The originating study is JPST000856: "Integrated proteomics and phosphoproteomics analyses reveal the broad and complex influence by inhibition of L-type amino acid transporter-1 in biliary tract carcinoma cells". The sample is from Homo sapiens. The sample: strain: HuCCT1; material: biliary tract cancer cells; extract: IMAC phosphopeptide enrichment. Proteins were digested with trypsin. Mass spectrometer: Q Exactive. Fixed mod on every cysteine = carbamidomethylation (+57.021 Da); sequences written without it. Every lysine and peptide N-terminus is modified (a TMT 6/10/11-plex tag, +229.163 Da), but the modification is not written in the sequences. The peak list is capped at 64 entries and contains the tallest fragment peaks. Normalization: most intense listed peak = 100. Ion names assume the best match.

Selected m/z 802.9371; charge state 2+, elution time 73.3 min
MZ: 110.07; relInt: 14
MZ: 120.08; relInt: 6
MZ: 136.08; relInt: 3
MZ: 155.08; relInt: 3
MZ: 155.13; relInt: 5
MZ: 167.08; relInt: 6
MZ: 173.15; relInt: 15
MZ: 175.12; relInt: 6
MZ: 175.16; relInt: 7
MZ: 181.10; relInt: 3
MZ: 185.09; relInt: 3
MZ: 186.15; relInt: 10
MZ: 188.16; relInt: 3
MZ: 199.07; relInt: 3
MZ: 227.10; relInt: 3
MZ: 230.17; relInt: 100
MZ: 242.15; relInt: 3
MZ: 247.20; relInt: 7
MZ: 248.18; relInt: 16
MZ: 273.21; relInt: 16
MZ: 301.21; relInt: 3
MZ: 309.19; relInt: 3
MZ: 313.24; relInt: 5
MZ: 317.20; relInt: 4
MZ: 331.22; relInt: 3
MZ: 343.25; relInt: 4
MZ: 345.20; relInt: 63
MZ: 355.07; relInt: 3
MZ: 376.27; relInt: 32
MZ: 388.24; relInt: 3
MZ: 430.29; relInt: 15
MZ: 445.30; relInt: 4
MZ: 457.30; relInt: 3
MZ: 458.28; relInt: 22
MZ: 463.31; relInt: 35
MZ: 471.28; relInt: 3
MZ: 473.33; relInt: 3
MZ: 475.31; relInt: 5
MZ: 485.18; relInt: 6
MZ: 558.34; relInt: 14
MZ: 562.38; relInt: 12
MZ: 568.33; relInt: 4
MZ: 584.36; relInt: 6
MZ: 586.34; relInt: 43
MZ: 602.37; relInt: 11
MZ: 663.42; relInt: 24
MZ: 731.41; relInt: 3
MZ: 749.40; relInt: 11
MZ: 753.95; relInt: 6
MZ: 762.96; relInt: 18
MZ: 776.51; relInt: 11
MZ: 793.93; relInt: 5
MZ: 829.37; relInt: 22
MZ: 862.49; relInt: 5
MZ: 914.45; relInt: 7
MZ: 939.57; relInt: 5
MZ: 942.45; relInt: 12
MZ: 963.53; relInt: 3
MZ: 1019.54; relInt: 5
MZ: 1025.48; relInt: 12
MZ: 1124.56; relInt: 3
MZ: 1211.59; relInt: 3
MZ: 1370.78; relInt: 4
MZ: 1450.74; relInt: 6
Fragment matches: 376.27 [y1 +K] | 463.31 [y2 +S] | 562.38 [y3 +V] | 663.42 [y4 +T] | 776.51 [y5 +I] | 1019.54 [y6 +Y[+79.9663]] | 345.20 [b1 +D] | 458.28 [b2 +L] | 586.34 [b3 +Q] | 829.37 [b4 +Y[+79.9663]] | 942.45 [b5 +I] | 445.30 [y2-H2O] | 568.33 [b3-H2O] | 1025.48 [b6-H2O] | 1124.56 [b7-H2O] | 1211.59 [b8-H2O] | 317.20 [a1] | 430.29 [a2] | 558.34 [a3] | 914.45 [a5] | 753.95 [prec-H3PO4++] | 793.93 [prec-H2O++] | 242.15 [int LQ] | 485.18 [int LQY[+79.9663]] | 136.08 [immonium Y] | 230.17 [cleaved tag]
ID: DLQY[+79.9663]ITVSK, almost certain
PTMs: phosphorylation on Y4 | Calculated mass: 1603.8628 Da | Explained intensity: 66% | Backbone bonds with an ion: 8 of 8 | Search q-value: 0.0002 | Source protein: Afadin (AFDN, P55196) | Species: Homo sapiens | Order not fixed by the main ion series: none